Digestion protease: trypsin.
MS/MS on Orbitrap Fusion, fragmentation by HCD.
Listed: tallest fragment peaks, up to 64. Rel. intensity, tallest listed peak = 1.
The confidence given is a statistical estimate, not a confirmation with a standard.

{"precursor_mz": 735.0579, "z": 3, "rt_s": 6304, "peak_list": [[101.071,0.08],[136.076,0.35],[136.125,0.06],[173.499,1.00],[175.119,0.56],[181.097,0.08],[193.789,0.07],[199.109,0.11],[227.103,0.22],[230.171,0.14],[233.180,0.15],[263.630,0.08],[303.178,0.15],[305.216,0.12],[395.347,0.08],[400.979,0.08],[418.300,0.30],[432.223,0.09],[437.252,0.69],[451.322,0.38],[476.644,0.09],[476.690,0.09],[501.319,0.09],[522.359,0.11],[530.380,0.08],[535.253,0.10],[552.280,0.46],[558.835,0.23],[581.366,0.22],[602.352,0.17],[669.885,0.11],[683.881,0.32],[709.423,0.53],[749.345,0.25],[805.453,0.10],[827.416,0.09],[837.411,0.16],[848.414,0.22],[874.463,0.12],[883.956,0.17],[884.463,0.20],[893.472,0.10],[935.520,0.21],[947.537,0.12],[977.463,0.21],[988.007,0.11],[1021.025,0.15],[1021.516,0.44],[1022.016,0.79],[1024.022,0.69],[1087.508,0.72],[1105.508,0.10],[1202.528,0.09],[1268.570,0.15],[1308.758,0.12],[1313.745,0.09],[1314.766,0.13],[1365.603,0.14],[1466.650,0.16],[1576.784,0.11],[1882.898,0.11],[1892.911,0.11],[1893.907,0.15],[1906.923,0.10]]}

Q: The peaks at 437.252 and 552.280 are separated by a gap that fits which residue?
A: Subtraction gives 115.028, which matches the residue mass of aspartate (D) (115.027).

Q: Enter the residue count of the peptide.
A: Peptide length = 13 residues.

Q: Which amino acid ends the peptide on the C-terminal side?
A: Arginine, written R.

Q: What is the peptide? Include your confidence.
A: [TMTpro]-K[TMTpro]TYDSYLGDDYVR 0.99

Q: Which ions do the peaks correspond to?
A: y1 at 175.119; y3 at 437.252; y4 at 552.280; y7 at 837.411; y9 at 1087.508; y10 at 1202.528; y11 at 1365.603; y12 at 1466.650; b3²⁺ at 501.319; b4²⁺ at 558.835; b5²⁺ at 602.352; b6²⁺ at 683.881; b10²⁺ at 883.956; y4-NH3 at 535.253; imm Y at 136.076; whole tag at 305.216; b10²⁺ 13C at 884.463
Looks chimeric with: [TMTpro]-LYQPEYQEVSTEEQR, charge 3, m/z 735.03; its peaks: y2 at 303.178; y3 at 432.223; b2 at 581.366; b3 at 709.423; y6 at 749.345; y7 at 848.414; b5 at 935.520; y8 at 977.463